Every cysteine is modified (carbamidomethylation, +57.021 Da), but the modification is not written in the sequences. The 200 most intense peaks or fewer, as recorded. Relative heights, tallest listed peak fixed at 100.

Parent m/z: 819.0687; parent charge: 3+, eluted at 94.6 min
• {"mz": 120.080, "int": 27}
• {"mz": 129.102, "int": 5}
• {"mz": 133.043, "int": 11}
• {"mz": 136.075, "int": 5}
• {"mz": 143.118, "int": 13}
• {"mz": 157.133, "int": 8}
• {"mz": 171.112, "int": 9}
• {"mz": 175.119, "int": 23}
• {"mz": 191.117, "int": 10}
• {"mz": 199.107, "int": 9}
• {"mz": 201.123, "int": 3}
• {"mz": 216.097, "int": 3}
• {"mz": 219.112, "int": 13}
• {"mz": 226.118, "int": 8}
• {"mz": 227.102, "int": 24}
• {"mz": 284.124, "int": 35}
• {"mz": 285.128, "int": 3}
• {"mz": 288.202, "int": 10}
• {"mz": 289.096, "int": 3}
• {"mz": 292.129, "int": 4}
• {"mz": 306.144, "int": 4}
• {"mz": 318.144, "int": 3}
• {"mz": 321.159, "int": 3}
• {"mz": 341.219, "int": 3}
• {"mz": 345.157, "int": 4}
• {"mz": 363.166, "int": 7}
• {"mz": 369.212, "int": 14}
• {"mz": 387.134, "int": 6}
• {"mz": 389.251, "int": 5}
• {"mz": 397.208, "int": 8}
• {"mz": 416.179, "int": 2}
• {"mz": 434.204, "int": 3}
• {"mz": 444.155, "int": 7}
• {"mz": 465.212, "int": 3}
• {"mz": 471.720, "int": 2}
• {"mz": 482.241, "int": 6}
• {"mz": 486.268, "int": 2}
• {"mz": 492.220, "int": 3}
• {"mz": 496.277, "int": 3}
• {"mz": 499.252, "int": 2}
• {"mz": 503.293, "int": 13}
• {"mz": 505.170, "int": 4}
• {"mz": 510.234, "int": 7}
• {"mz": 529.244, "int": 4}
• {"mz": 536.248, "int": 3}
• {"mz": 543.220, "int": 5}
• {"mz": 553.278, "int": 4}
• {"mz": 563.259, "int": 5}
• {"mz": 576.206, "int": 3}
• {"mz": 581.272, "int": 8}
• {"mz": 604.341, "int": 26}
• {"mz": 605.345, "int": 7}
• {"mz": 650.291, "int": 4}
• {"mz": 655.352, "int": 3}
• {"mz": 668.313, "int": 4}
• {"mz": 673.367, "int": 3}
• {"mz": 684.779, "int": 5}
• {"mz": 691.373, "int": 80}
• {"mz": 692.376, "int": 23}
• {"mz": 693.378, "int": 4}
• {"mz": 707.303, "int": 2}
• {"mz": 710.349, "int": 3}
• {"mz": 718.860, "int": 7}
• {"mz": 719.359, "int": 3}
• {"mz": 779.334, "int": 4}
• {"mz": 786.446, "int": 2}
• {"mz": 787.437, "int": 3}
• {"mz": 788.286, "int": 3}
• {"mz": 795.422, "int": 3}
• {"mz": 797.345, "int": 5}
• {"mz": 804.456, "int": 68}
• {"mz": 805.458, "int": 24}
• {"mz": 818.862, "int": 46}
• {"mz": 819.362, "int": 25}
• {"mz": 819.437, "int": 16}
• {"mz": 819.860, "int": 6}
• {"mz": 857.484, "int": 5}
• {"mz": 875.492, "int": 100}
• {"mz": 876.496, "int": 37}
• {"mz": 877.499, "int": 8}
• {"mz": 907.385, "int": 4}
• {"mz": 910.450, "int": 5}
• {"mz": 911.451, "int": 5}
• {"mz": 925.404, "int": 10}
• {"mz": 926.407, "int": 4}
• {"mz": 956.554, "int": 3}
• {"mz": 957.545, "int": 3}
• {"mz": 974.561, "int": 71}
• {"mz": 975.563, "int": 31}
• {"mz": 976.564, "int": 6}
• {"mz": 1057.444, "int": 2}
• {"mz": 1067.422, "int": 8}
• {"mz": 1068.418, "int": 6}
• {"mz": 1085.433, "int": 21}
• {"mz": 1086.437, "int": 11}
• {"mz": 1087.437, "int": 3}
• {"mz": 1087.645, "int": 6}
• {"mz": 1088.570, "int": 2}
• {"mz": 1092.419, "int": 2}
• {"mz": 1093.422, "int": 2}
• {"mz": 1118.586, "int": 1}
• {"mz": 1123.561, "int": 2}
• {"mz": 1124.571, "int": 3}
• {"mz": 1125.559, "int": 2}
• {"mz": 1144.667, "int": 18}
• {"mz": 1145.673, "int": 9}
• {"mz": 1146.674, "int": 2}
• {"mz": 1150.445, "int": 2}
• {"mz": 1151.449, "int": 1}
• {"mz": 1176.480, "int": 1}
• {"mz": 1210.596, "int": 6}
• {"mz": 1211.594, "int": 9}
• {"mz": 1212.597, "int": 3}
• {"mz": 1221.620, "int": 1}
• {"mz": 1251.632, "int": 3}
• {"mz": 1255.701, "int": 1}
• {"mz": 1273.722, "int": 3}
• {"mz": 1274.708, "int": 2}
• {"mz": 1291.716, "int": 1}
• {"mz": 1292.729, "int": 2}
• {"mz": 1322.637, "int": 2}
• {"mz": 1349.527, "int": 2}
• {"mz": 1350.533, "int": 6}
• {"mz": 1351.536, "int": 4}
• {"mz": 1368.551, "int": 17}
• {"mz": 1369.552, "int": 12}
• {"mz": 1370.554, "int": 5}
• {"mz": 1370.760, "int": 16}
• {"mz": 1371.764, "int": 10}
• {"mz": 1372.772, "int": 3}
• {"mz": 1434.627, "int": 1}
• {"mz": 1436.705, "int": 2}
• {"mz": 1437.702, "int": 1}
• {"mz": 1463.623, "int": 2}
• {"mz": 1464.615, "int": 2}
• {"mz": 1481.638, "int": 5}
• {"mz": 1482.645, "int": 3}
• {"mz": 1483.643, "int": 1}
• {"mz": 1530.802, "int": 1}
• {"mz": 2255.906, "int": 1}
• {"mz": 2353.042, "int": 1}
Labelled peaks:
* 175.119 = y1
* 288.202 = y2
* 389.251 = y3
* 503.293 = y4
* 604.341 = y5
* 691.373 = y6
* 804.456 = y7
* 875.492 = y8
* 974.561 = y9
* 1087.645 = y10
* 1144.667 = y11
* 1370.760 = y13
* 1530.802 = y14
* 219.112 = b2
* 306.144 = b3
* 363.166 = b4
* 510.234 = b5
* 581.272 = b6
* 797.345 = b8
* 925.404 = b9
* 1085.433 = b10
* 1368.551 = b13
* 1481.638 = b14
* 486.268 = y4-NH3
* 673.367 = y6-H2O
* 786.446 = y7-H2O
* 857.484 = y8-H2O
* 956.554 = y9-H2O
* 1255.701 = y12-H2O
* 345.157 = b4-H2O
* 492.220 = b5-H2O
* 563.259 = b6-H2O
* 650.291 = b7-H2O
* 779.334 = b8-H2O
* 907.385 = b9-H2O
* 1067.422 = b10-H2O
* 1350.533 = b13-H2O
* 1463.623 = b14-H2O
* 1464.615 = b14-NH3
* 191.117 = a2
* 482.241 = a5
* 553.278 = a6
* 1057.444 = a10
* 143.118 = int(GI-CO)
* 171.112 = int(GI)
* 199.107 = int(PE-CO)
* 201.123 = int(IS)
* 216.097 = int(TN)
* 227.102 = int(PE)
* 284.124 = int(PEG)
* 289.096 = int(QC)
* 292.129 = int(SGF)
* 341.219 = int(GIVA)
* 387.134 = int(CPE)
* 397.208 = int(PEGI)
* 416.179 = int(ASEQ)
* 444.155 = int(CPEG)
* 496.277 = int(PEGIV)
* 505.170 = int(SEQC)
* 120.080 = immonium F
* 133.043 = immonium C(cam)
* 285.128 = int(PEG) 13C
* 605.345 = y5 13C
* 692.376 = y6 13C
* 693.378 = y6 13C2
* 805.458 = y7 13C
* 876.496 = y8 13C
* 877.499 = y8 13C2
* 926.407 = b9 13C
* 975.563 = y9 13C
* 976.564 = y9 13C2
* 1068.418 = b10-H2O 13C
* 1086.437 = b10 13C
* 1087.437 = b10 13C2
* 1145.673 = y11 13C
* 1146.674 = y11 13C2
* 1351.536 = b13-H2O 13C
* 1369.552 = b13 13C
* 1370.554 = b13 13C2
* 1371.764 = y13 13C
* 1372.772 = y13 13C2
* 1482.645 = b14 13C
* 1483.643 = b14 13C2
Best candidate: FASGFASEQCPEGIVAISTNTLR
Reliability: secure
Other contenders: -
Modified residues: only the fixed ones; Chemical formula: C106H167N29O36S; Mass error: -0.3 ppm; Backbone bonds with an ion: 19 of 22; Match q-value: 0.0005; Specificity: one end was not made by the enzyme; Order not fixed by the main ion series: F1-A2, S7-E8, P11-E12

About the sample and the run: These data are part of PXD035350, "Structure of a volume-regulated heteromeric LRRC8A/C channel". Species in the dataset: Homo sapiens and Mus musculus. The peptides come from proteins digested with trypsin. Instrument of acquisition: Orbitrap Exploris 480.